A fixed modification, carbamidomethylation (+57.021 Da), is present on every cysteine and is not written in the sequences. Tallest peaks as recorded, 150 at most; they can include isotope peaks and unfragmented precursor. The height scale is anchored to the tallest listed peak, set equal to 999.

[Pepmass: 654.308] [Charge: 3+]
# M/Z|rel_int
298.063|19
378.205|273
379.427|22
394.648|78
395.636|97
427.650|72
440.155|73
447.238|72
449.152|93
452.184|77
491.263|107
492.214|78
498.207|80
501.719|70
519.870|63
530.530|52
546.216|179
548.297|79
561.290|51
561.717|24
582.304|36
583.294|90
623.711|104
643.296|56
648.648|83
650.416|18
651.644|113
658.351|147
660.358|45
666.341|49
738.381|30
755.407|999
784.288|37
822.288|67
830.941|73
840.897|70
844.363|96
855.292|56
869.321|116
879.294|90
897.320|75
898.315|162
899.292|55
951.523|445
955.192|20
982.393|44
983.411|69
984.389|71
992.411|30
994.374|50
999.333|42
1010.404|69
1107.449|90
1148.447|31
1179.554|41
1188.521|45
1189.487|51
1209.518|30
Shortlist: {"QATQGDCNIPVPPATDVR plus a sodium ion in place of a proton (+21.982 Da), site not determined": "possible, 40%"}
Assigned peaks: [(378.205, "y7++"), (561.290, "y5+"), (658.351, "y6+"), (738.381, "y7-NH3+"), (755.407, "y7+"), (869.321, "a8+"), (879.294, "b8-H2O+"), (897.320, "b8+"), (951.523, "y9+"), (1010.404, "b9+"), (1107.449, "b10+"), (1188.521, "b11-H2O+"), (1189.487, "b11-NH3+")]

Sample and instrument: The origin of the sample is Mus musculus. Experimental condition: material: sperm from caudal epididymis; time: 8 weeks old; multiplexed genotypes: Tmem232 knockout and wild type. The digesting enzyme was trypsin. Instrument: timsTOF Pro. Peaks come from MaxQuant's processed lists, in which most multiply charged fragments are given as 1+.